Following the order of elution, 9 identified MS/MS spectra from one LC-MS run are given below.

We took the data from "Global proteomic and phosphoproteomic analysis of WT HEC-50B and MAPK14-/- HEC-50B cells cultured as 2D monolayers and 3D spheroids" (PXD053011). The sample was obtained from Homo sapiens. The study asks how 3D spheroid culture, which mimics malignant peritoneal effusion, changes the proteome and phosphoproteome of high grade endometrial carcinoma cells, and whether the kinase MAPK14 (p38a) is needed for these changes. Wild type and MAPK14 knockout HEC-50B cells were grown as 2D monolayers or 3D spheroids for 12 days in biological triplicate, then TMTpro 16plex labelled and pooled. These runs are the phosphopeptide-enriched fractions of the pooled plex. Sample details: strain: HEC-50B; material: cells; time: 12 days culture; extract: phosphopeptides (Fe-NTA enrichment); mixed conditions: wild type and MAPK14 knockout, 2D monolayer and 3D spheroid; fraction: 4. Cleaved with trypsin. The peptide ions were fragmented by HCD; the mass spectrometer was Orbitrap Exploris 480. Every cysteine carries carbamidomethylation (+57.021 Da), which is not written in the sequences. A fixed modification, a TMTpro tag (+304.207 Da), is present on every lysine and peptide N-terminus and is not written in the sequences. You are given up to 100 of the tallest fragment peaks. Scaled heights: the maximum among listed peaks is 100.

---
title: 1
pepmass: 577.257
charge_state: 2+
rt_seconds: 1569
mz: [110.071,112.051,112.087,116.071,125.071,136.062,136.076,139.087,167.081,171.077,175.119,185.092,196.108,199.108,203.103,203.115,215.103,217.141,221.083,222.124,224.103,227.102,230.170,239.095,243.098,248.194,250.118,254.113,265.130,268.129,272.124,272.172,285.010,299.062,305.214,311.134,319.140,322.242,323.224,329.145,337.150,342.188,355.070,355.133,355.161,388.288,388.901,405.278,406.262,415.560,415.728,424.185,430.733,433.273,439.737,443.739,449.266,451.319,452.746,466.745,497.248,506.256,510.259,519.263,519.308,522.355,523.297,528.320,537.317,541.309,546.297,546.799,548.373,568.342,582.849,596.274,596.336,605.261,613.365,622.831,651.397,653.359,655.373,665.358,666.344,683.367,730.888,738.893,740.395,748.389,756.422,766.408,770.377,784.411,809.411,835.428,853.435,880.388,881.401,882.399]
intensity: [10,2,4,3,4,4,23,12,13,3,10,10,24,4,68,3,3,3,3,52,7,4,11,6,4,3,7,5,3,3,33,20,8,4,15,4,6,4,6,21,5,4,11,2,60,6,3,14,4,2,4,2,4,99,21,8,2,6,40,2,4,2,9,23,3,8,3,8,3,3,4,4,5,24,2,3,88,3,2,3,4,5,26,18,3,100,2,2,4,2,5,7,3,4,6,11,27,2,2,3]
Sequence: QYSTS[Phospho]PS
Certainty: 0.95
Modifications: phosphorylation on S5
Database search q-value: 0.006
Annotation:
mz,ion
203.103,y2 +PS
433.273,b1 +Q
596.336,b2 +Y
683.367,b3 +S
784.411,b4 +T
185.092,y2-H2O
272.124,y3-H3PO4
665.358,b3-H2O
666.344,b3-NH3
766.408,b4-H2O
853.435,b5-H3PO4
405.278,a1
568.342,a2
655.373,a3
756.422,a4
136.076,imm Y
305.214,whole tag

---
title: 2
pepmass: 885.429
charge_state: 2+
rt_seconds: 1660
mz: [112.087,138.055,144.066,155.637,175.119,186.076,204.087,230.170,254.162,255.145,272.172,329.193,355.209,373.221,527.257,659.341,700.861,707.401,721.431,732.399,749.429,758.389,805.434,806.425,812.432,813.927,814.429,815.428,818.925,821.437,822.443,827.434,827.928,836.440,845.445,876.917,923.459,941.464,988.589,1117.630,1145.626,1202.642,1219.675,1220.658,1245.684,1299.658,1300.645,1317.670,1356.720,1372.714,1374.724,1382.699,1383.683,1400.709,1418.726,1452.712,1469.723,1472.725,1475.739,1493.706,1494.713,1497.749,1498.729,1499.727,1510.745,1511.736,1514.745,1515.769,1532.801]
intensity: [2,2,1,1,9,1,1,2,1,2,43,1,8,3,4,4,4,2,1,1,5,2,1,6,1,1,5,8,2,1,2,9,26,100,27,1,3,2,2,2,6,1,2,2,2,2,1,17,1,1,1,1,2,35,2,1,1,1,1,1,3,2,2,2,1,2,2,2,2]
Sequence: GSGSRPGIEGDT[Phospho]PR
Certainty: 0.90
Modifications: phosphorylation on T12
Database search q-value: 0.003
Species: Homo sapiens
Annotation:
mz,ion
175.119,y1 +R
272.172,y2 +P
749.429,b5
1145.626,b9
1202.642,b10 +G
1317.670,b11 +D
659.341,b11++
254.162,y2-H2O
255.145,y2-NH3
355.209,y3-H3PO4
527.257,y5-H3PO4
923.459,y9-H3PO4
732.399,b5-NH3
1299.658,b11-H2O
1300.645,b11-NH3
1400.709,b12-H3PO4
700.861,b12-H3PO4++
1497.749,b13-H3PO4
721.431,a5
1117.630,a9
836.440,prec-H3PO4++
876.917,prec-NH3++
112.087,imm R-NH3

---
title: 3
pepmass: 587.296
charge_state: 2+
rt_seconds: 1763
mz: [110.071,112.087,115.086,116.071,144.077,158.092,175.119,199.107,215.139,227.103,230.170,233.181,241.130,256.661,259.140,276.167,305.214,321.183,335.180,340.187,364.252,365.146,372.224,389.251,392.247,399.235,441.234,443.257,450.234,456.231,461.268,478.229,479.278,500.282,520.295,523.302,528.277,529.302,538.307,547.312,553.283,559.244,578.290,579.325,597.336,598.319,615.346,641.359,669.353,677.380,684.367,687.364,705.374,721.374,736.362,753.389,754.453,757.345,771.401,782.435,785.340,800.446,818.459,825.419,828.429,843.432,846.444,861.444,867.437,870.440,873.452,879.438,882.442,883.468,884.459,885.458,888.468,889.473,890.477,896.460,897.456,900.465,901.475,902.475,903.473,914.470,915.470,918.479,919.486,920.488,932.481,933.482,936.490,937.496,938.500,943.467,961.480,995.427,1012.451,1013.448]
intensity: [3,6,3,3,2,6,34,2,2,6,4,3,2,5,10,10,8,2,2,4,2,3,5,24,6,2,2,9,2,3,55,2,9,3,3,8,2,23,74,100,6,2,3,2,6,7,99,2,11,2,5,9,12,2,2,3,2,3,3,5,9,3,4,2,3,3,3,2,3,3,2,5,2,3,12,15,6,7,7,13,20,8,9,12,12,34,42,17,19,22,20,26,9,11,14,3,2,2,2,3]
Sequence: SS[Phospho]PELTR
Certainty: 0.99
Modifications: phosphorylation on S2
Species: Homo sapiens
Annotation:
mz,ion
175.119,y1 +R
276.167,y2 +T
389.251,y3 +L
615.346,y5 +PE
392.247,b1 +S
559.244,b2 +S[Phospho]
785.340,b4 +PE
158.092,y1-NH3
259.140,y2-NH3
372.224,y3-NH3
500.282,y4-H2O
597.336,y5-H2O
598.319,y5-NH3
684.367,y6-H3PO4
461.268,b2-H3PO4
687.364,b4-H3PO4
800.446,b5-H3PO4
364.252,a1
757.345,a4
538.307,prec-H3PO4++
578.290,prec-H2O++
340.187,int PEL
441.234,int PELT
112.087,imm R-NH3
305.214,whole tag

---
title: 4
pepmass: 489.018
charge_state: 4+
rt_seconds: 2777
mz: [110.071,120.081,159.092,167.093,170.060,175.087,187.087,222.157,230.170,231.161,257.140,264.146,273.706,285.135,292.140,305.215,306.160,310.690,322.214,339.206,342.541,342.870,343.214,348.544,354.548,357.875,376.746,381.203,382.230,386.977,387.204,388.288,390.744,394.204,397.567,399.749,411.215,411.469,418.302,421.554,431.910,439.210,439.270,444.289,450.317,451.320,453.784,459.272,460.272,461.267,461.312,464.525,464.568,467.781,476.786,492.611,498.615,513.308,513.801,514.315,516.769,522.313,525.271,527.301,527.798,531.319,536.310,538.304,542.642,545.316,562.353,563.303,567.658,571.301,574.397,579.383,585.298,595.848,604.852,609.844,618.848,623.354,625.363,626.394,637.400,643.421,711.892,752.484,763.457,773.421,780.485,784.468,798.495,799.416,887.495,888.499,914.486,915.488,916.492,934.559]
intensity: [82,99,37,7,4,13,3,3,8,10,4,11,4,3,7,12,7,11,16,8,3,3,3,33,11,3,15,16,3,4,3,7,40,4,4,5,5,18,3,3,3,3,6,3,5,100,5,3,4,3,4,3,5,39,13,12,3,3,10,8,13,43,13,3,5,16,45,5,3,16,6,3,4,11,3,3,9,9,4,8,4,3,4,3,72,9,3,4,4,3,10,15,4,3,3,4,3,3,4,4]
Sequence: RLS[Phospho]HPGHFWK
Certainty: 0.99
Modifications: phosphorylation on S3
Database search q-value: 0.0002
Annotation:
mz,ion
451.320,y1 +K
637.400,y2 +W
784.468,y3 +F
461.267,y4++ +H
538.304,y6++ +PG
461.312,b1 +R
231.161,b1++
574.397,b2 +L
516.769,b6++
585.298,b7++ +H
310.690,y2-NH3++
643.421,b3-H3PO4
322.214,b3-H3PO4++
780.485,b4-H3PO4
390.744,b4-H3PO4++
439.270,b5-H3PO4++
934.559,b6-H3PO4
467.781,b6-H3PO4++
536.310,b7-H3PO4++
609.844,b8-H3PO4++
464.525,prec-H3PO4++++
257.140,int HF-CO
285.135,int HF
292.140,int HPG
439.210,int PGHF
110.071,imm H
120.081,imm F
159.092,imm W
305.215,whole tag

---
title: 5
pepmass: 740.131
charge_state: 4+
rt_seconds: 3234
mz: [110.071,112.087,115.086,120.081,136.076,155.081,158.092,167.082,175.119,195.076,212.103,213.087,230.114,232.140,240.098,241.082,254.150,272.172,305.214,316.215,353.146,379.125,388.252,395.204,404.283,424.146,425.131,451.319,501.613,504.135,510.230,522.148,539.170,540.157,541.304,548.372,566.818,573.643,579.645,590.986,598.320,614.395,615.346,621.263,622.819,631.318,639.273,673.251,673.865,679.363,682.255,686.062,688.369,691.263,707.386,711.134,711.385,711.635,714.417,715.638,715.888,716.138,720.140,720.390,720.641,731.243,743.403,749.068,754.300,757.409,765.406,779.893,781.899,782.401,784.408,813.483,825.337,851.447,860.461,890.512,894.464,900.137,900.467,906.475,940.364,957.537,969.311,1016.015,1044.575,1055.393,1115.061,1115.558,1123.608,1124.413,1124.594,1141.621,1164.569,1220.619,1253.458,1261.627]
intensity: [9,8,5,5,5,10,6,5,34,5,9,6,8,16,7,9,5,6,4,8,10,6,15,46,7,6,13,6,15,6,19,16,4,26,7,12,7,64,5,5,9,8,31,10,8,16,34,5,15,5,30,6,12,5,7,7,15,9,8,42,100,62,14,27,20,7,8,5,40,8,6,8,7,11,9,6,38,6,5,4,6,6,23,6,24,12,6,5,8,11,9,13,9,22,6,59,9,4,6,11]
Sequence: VARPTSSEVDRFS[Phospho]PSGSVVPLTER
Certainty: 0.99
Modifications: phosphorylation on S13
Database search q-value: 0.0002
Species: Homo sapiens
Annotation:
mz,ion
175.119,y1 +R
615.346,y5
714.417,y6 +V
813.483,y7 +V
957.537,y9 +GS
1044.575,y10 +S
1141.621,y11 +P
404.283,b1 +V
316.215,b3++ +AR
566.818,b8++
673.865,b10++ +VD
501.613,b11+++ +R
1220.619,b20++
158.092,y1-NH3
598.320,y5-NH3
1123.608,y11-H2O
1124.594,y11-NH3
679.363,y13-H3PO4++
757.409,y14-H3PO4++
1016.015,y19-H3PO4++
1115.061,y21-H3PO4++
614.395,b3-NH3
743.403,b11-NH3++
715.638,prec-H3PO4++++
112.087,imm R-NH3
120.081,imm F
305.214,whole tag
715.888,prec-H3PO4++++ M+1
716.138,prec-H3PO4++++ M+2
1115.558,y21-H3PO4++ M+1

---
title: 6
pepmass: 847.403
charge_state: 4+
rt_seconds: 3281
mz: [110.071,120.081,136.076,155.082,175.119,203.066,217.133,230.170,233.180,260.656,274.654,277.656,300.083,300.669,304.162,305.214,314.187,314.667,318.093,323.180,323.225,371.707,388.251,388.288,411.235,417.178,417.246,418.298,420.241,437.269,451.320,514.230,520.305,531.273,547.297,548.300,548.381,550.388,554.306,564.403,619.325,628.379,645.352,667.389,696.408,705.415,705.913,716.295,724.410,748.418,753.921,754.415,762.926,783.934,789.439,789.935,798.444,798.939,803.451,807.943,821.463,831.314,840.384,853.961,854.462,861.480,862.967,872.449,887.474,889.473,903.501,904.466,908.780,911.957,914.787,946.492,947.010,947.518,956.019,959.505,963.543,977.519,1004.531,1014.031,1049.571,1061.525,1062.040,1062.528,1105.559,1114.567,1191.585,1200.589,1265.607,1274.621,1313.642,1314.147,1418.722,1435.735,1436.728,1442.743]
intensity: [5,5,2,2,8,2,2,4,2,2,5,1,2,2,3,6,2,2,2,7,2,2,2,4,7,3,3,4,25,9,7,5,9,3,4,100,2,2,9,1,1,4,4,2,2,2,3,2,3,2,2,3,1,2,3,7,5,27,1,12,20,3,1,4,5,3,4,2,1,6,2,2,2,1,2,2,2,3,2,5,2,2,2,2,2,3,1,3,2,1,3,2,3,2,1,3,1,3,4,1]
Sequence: DQPPFGDSDDSVEADKSS[Phospho]PGIHLER
Certainty: 0.90
Also possible: DQPPFGDSDDSVEADKS[Phospho]SPGIHLER (confidence 0.10)
The peaks do not settle the modification site.
Modifications: phosphorylation on S18
Species: Homo sapiens
Annotation (top candidate):
mz,ion
175.119,y1 +R
304.162,y2 +E
417.246,y3 +L
554.306,y4 +H
277.656,y4++
667.389,y5 +I
724.410,y6 +G
821.463,y7 +P
411.235,y7++
911.957,y13++
1062.528,y16++ +DSV
420.241,b1 +D
548.300,b2 +Q
645.352,b3 +P
889.473,b5 +PF
946.492,b6 +G
1061.525,b7 +D
803.451,y7-H2O
977.519,y9-H3PO4
705.415,y10-H3PO4++
762.926,y11-H3PO4++
798.444,y12-H3PO4++
862.967,y13-H3PO4++
956.019,y15-H3PO4++
1114.567,y18-H3PO4++
1200.589,y20-H3PO4++
531.273,b2-NH3
872.449,b5-NH3
520.305,a2
861.480,a5
155.082,int PG
203.066,int DS
300.083,int DSD-H2O
318.093,int DSD
417.178,int PFGD
514.230,int PPFGD
748.418,int EADK
110.071,imm H
120.081,imm F
305.214,whole tag
705.913,y10-H3PO4++ M+1

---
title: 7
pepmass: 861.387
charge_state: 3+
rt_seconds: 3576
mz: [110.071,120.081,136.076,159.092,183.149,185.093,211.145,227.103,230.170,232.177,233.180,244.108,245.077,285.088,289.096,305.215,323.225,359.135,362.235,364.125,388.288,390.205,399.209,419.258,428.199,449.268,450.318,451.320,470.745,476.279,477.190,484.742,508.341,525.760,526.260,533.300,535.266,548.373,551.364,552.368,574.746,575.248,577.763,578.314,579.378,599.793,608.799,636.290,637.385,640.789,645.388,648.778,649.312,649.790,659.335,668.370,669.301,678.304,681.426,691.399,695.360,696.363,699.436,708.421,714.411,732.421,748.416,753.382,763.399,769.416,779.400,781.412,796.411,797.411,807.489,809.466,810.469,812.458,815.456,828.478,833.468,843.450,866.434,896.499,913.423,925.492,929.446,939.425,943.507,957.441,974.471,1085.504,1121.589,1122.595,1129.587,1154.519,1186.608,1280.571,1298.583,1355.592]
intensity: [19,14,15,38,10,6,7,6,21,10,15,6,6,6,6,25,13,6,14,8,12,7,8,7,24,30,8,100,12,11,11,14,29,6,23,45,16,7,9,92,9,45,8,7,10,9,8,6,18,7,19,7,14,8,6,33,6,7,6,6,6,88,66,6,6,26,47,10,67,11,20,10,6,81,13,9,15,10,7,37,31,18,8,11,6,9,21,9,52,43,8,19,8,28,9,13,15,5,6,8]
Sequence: GGGGYTCQS[Phospho]GSGWDEFTK
Certainty: 0.85
Also possible: GGGGYTCQSGS[Phospho]GWDEFTK (confidence 0.10)
The peaks do not settle the modification site.
Modifications: phosphorylation on S9
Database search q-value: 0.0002
Species: Homo sapiens
Annotation (top candidate):
mz,ion
451.320,y1 +K
552.368,y2 +T
699.436,y3 +F
828.478,y4 +E
943.507,y5 +D
1129.587,y6 +W
1186.608,y7 +G
362.235,b1 +G
419.258,b2 +G
476.279,b3 +G
533.300,b4 +G
696.363,b5 +Y
797.411,b6 +T
957.441,b7 +C
1085.504,b8 +Q
681.426,y3-H2O
810.469,y4-H2O
925.492,y5-H2O
779.400,b6-H2O
939.425,b7-H2O
1154.519,b9-H3PO4
1298.583,b11-H3PO4
1355.592,b12-H3PO4
668.370,a5
769.416,a6
929.446,a7
244.108,int GW
245.077,int DE
289.096,int CQ
359.135,int GWD
120.081,imm F
136.076,imm Y
159.092,imm W
305.215,whole tag

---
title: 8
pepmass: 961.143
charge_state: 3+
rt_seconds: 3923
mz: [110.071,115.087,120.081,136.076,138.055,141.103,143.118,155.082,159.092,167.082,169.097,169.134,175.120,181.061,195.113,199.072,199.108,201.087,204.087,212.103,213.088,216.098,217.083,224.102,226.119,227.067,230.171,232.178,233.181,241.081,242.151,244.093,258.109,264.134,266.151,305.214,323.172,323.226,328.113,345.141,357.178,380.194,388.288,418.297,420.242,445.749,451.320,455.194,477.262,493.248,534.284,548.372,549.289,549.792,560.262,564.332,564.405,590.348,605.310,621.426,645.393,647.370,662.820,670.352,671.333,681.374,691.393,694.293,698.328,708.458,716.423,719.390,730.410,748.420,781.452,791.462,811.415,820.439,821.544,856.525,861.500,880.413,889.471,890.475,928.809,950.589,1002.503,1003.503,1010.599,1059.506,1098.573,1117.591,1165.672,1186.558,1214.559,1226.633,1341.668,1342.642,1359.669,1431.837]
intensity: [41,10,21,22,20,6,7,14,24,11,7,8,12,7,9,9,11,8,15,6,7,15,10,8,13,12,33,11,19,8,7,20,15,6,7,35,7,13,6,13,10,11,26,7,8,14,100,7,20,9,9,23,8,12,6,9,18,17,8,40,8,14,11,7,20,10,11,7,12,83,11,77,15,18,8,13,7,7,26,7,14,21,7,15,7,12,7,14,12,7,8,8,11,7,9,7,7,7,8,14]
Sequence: GDLETS[Phospho]NLQDMQSQEISGLK
Certainty: 0.95
Modifications: phosphorylation on S6
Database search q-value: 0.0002
Species: Homo sapiens
Annotation:
mz,ion
451.320,y1 +K
564.405,y2 +L
621.426,y3 +G
708.458,y4 +S
821.544,y5 +I
950.589,y6 +E
1165.672,y8 +SQ
647.370,y9++ +Q
477.262,b2 +GD
590.348,b3 +L
719.390,b4 +E
820.439,b5 +T
1214.559,b8 +S[Phospho]NL
1003.503,b7-H3PO4
1359.669,b10-H3PO4
691.393,a4
345.141,int SQE
357.178,int LQD
305.214,whole tag

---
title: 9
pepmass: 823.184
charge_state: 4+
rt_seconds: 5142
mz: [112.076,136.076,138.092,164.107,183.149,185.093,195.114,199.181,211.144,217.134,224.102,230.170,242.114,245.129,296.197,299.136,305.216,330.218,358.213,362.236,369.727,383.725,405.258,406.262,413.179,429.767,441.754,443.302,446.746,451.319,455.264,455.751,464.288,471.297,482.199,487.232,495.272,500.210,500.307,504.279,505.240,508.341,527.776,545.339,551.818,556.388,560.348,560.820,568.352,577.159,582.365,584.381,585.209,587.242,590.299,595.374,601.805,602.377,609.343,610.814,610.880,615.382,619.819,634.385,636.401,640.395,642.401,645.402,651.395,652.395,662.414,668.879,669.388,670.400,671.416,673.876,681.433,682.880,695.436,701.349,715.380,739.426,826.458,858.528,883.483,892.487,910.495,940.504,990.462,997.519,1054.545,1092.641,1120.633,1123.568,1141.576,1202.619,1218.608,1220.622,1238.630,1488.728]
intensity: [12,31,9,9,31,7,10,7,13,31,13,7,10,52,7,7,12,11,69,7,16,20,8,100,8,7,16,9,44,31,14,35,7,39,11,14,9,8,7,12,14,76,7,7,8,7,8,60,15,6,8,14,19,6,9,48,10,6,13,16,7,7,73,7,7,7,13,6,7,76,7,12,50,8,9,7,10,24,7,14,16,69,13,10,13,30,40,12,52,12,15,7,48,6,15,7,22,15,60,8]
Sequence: TPPS[Phospho]PGSPLPFLLLSYPSGGGGSSGSGK
Certainty: 0.98
Modifications: phosphorylation on S4
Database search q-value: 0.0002
Species: Homo sapiens
Annotation:
mz,ion
451.319,y1 +K
508.341,y2 +G
595.374,y3 +S
652.395,y4 +G
739.426,y5 +S
826.458,y6 +S
883.483,y7 +G
940.504,y8 +G
997.519,y9 +G
1054.545,y10 +G
527.776,y10++
1141.576,y11 +S
1238.630,y12 +P
619.819,y12++
701.349,y13++ +Y
1488.728,y14 +S
406.262,b1 +T
1218.608,b9
634.385,y4-H2O
1123.568,y11-H2O
1220.622,y12-H2O
610.814,y12-H2O++
669.388,b4-H3PO4
910.495,b7-H3PO4
990.462,b7-H2O
1120.633,b9-H3PO4
183.149,int PL-CO
185.093,int SP
195.114,int PP
211.144,int PL
217.134,int PF-CO
224.102,int PGS-H2O
242.114,int PGS
245.129,int PF
299.136,int PSGG
358.213,int LPF
413.179,int PSGGGG
455.264,int PLPF
471.297,int LPFL
568.352,int PLPFL
584.381,int PFLLL
671.416,int PFLLLS
681.433,int PLPFLL
136.076,imm Y
305.216,whole tag